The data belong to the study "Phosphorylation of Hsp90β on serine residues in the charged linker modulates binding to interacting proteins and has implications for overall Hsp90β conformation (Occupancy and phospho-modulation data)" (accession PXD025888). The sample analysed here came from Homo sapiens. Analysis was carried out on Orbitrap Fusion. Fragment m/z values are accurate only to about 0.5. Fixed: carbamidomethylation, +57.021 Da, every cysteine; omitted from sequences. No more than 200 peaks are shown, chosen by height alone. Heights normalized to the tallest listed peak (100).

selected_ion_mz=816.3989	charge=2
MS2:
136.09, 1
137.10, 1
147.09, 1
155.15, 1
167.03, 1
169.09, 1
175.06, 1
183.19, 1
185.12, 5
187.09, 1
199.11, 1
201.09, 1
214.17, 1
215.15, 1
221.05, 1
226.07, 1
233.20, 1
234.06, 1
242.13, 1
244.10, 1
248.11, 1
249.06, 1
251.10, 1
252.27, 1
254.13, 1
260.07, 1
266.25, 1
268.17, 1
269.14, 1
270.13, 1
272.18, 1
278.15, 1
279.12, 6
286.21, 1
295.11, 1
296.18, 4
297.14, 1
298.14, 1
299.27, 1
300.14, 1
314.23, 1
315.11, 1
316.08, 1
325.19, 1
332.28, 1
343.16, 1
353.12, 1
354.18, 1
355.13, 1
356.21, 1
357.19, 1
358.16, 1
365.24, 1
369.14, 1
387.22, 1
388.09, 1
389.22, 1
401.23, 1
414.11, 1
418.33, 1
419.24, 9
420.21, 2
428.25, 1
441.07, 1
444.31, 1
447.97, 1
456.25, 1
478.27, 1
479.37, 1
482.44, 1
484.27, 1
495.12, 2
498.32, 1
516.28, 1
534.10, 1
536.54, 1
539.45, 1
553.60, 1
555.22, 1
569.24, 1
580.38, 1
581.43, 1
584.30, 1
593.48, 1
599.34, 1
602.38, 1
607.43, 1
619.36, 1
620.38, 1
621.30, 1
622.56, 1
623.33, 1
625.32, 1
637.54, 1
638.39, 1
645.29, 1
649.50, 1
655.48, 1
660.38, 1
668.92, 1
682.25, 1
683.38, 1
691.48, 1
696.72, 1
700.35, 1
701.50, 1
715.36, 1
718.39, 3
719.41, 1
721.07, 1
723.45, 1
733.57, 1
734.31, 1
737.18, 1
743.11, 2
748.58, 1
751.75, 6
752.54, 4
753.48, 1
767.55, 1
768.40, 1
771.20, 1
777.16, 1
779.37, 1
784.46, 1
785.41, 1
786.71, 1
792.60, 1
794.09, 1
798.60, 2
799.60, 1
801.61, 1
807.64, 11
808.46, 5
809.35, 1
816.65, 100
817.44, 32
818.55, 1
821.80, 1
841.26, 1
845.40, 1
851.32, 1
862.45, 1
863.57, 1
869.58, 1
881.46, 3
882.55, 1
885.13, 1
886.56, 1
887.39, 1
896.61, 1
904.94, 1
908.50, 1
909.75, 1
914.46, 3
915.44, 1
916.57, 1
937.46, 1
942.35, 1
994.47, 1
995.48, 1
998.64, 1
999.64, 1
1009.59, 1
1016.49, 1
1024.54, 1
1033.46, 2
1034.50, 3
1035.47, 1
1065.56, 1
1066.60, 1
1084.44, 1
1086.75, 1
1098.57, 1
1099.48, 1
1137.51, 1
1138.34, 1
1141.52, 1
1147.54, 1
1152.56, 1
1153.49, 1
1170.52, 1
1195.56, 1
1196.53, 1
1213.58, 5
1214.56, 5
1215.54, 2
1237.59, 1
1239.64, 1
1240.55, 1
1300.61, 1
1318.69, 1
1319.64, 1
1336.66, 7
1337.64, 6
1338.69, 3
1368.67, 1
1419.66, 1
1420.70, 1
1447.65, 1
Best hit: ER[Label:13C(6)15N(4)]PSSAIYPSDSFR[Label:13C(6)15N(4)]
Estimated confidence: confident, 99%
Could also be: none close
Mods: a heavy SILAC label on R2 and a heavy SILAC label on R14
Elemental formula: C58[13C]12H106N12[15N]8O24
Theoretical neutral mass: 1630.7854 Da
Precursor mass error: -1.3 ppm
Measured neutral mass: 1630.783 Da
Residues the ladder does not order: P9-S10
Peak labels: 185.12: y1; 332.28: y2; 419.24: y3; 718.39: y6; 881.46: y7; 994.47: y8; 1065.56: y9; 1152.56: y10; 1239.64: y11; 1336.66: y12; 751.75: y13(2+); 296.18: b2; 638.39: b6; 914.46: b8; 1098.57: b10; 1213.58: b11; 1300.61: b12; 1447.65: b13; 314.23: y2-H2O; 401.23: y3-H2O; 516.28: y4-H2O; 700.35: y6-H2O; 1318.69: y12-H2O; 1319.64: y12-NH3; 278.15: b2-H2O; 279.12: b2-NH3; 1195.56: b11-H2O; 1196.53: b11-NH3; 268.17: a2; 365.24: a3; 807.64: prec-H2O(2+); 136.09: Y immonium; 420.21: y3 13C; 701.50: y6-H2O 13C; 719.41: y6 13C; 882.55: y7 13C; 915.44: b8 13C; 1099.48: b10 13C; 1153.49: y10 13C; 1214.56: b11 13C; 1240.55: y11 13C; 1337.64: y12 13C